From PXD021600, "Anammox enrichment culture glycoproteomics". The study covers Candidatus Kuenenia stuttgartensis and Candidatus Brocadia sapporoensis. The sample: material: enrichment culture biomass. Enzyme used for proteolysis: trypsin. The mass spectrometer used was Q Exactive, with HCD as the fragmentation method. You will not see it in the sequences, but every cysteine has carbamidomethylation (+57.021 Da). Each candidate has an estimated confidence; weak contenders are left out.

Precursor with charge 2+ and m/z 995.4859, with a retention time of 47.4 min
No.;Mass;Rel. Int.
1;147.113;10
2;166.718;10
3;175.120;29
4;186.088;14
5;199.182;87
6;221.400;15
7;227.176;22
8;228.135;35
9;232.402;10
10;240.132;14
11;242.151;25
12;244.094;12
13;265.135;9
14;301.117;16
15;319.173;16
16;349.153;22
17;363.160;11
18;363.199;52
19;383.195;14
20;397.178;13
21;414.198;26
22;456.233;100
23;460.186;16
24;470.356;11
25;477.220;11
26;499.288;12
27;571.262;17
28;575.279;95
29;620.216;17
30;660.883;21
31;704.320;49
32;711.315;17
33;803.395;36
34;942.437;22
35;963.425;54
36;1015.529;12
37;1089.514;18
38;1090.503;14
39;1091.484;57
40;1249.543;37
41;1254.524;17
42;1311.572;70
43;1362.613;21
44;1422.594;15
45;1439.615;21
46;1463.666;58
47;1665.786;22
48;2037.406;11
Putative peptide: LNEGITICFNEKDHGSR, fairly high
PTMs: only the fixed ones
Molecular formula: C83H132N26O29S
Monoisotopic mass: 1988.9374 Da
Share of listed intensity explained: 31%
From protein: Bacterioferritin (bfr, Q1Q315)
Taxon: Kuenenia stuttgartiensis
Neutral mass: 1988.957 Da
Stretches of unproven order: L1-N2, E3-G4, N10-K12, G15-S16
What each peak is:
175.120: y(1)
319.173: y(3)
456.233: y(4)
571.262: y(5)
942.437: y(8)
1089.514: y(9)
1249.543: y(10)
1362.613: y(11)
1463.666: y(12)
228.135: b(2)
414.198: b(4)
397.178: b(4)-NH3
301.117: int. NEG